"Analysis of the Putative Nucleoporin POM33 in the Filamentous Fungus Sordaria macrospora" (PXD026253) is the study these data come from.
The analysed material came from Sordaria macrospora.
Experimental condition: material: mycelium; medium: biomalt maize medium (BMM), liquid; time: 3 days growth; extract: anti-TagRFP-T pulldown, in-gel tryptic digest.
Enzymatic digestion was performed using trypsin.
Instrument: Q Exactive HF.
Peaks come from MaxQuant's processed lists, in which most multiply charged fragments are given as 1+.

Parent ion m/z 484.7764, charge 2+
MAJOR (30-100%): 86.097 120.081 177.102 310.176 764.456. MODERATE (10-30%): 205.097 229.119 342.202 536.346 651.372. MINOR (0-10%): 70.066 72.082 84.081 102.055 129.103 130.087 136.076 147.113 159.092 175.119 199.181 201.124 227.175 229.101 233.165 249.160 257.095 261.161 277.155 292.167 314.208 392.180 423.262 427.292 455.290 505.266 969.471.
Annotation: imm(K-NH3) (84.081), imm(L/I) (86.097), imm(F) (120.081), y1-H2O (129.103), y1-NH3 (130.087), imm(Y) (136.076), y1 (147.113), a2 (177.102), int LL-CO (199.181), int LD-CO (201.124), b2 (205.097), int LL (227.175), int LD (229.119), int FL-CO (233.165), int LY-CO (249.160), int FL (261.161), int LY (277.155), y2-H2O (292.167), y2 (310.176), int LDL (342.202), y3 (423.262), int LDLL (455.290), int DLLY (505.266), y4 (536.346), y5 (651.372), y6 (764.456)
Likeliest peptide: GFLDLLYK (99%)
Chemical formula: C48H73N9O12
Calculated mass: 967.5379 Da
Mass error: +0.4 ppm
Matched intensity: 93%
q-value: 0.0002
From protein: sphinganine-1-phosphate aldolase (SMACR_06752, A0A8S8ZTF6)
Residues: 569-576
Measured neutral mass: 967.538 Da